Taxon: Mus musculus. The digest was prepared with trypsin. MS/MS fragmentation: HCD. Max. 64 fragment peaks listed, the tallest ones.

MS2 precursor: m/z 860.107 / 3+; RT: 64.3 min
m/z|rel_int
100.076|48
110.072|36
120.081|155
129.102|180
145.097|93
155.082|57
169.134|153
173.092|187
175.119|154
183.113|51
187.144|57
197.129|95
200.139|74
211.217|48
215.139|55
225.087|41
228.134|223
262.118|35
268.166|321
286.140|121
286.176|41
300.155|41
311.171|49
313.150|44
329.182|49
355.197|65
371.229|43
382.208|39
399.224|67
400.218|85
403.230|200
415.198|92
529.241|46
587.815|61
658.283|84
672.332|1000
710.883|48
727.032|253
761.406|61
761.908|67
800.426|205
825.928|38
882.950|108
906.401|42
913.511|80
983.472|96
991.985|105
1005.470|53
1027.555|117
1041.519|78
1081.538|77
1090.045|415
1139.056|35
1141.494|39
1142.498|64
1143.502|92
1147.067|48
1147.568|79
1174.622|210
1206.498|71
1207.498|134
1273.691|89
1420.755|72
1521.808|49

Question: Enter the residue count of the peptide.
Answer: It has 22 residues.

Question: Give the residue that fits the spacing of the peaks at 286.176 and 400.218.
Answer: The gap equals 114.042 and corresponds to asparagine (N), which has a residue mass of 114.043.

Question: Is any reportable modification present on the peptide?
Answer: Yes. Modification entry: dioxidation on W7.

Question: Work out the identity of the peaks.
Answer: 175.119 -> y1, 403.230 -> y3, 672.332 -> y6, 800.426 -> y7, 913.511 -> y8, 1027.555 -> y9, 1174.622 -> y10, 587.815 -> y10^2+, 1273.691 -> y11, 1420.755 -> y12, 710.883 -> y12^2+, 1521.808 -> y13, 761.406 -> y13^2+, 825.928 -> y14^2+, 882.950 -> y15^2+, 991.985 -> y16^2+, 1041.519 -> y17^2+, 1090.045 -> y18^2+, 1147.067 -> y19^2+, 173.092 -> b2, 286.176 -> b3, 400.218 -> b4, 983.472 -> y16-NH3^2+, 1081.538 -> y18-NH3^2+, 155.082 -> b2-H2O, 268.166 -> b3-H2O, 382.208 -> b4-H2O, 145.097 -> a2, 169.134 -> int(PV-CO), 187.144 -> int(TL-CO), 197.129 -> int(PV), 200.139 -> int(LN-CO), 215.139 -> int(TL), 228.134 -> int(LN), 262.118 -> int(FN), 311.171 -> int(NPV), 329.182 -> int(TLN), 415.198 -> int(PVW(+31.99)), 529.241 -> int(NPVW(+31.99)), 658.283 -> int(PVW(+31.99)NE), 120.081 -> immonium F, 761.908 -> y13^2+ M+1, 1147.568 -> y19^2+ M+1

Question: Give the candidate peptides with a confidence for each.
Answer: ATLNPVW(+31.99)NETFVFNLKPGDVER, 90%

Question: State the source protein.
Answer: Protein kinase C gamma type (Prkcg, P63318), residues 217 to 238.

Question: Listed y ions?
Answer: y1, y3, y6, y7, y8, y9, y10, y11, y12, y13, y14, y15, y16, y17, y18 and y19.

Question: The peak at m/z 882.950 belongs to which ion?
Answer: m/z 882.950 = y15^2+; the last 15 residues (NETFVFNLKPGDVER), charge 2+.

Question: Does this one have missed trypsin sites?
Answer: No.